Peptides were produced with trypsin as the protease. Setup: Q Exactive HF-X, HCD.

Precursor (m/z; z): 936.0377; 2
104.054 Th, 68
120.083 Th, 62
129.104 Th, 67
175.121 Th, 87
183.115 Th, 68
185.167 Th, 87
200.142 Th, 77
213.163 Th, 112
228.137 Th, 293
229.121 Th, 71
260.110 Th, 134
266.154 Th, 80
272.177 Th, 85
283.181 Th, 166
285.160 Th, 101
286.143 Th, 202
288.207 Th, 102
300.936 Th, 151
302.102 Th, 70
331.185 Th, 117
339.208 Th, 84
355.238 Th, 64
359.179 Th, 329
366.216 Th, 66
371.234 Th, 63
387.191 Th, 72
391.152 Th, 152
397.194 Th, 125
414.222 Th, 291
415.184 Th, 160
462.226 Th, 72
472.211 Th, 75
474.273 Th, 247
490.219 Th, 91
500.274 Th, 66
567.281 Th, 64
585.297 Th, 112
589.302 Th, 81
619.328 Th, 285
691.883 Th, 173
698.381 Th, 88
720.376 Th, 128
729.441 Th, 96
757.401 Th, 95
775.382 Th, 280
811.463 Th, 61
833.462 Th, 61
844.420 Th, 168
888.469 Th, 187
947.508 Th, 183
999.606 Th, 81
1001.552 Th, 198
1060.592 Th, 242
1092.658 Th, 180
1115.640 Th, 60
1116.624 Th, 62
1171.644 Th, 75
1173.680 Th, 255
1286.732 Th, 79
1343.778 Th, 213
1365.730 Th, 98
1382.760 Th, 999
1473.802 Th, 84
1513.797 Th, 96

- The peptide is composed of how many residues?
  The peptide has 17 residues.

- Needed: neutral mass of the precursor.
  1870.061 Da, where the mass equals 2 times (m/z − 1.00728).

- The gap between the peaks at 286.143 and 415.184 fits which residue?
  The peaks are 129.041 apart, matching glutamate (E) with residue mass 129.043.

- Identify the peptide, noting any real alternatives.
  LDGEIGIILNLTPSYPR 90%

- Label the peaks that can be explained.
  175.121 y1; 229.121 b2; 272.177 y2; 286.143 b3; 302.102 internal DGE; 387.191 a4; 415.184 b4; 567.281 b6-18; 585.297 b6; 619.328 y5; 698.381 b7; 720.376 y6; 811.463 b8; 833.462 y7; 947.508 y8; 1060.592 y9; 1173.680 y10; 1343.778 y12

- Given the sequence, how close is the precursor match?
  Theoretical m/z = 936.0173, thus error = +21.8 ppm.

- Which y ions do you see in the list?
  y1, y2, y5, y6, y7, y8, y9, y10 and y12.